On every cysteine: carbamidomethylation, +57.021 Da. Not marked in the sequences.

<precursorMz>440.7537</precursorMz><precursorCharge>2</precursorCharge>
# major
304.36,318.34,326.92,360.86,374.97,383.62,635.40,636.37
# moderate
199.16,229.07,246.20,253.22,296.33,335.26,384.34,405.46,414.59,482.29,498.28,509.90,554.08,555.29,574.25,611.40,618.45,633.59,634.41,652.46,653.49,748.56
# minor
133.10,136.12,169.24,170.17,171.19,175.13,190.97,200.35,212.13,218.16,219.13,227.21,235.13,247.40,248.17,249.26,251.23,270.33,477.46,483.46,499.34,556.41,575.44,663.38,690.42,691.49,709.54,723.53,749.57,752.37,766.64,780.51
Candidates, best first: {"LRVEHIN": "80%", "IRVEHLN": "10%"}
Precursor neutral mass: 879.493 Da
Ions assigned (first sequence):
- b5, 635.40
- b5++, 318.34
- b6++, 374.97
- b5 13C, 636.37
- b4, 498.28
- y6++, 384.34
- b6, 748.56
- y2, 246.20
- b5-NH3, 618.45
- y5, 611.40
- b2-NH3, 253.22
- b2, 270.33
- b6 13C, 749.57
- b4 13C, 499.34
- y1, 133.10

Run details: Proteins were subjected to digestion with trypsin. The peptides were measured on LTQ Orbitrap Velos. Low-resolution MS/MS; allow 0.5 m/z on fragment masses.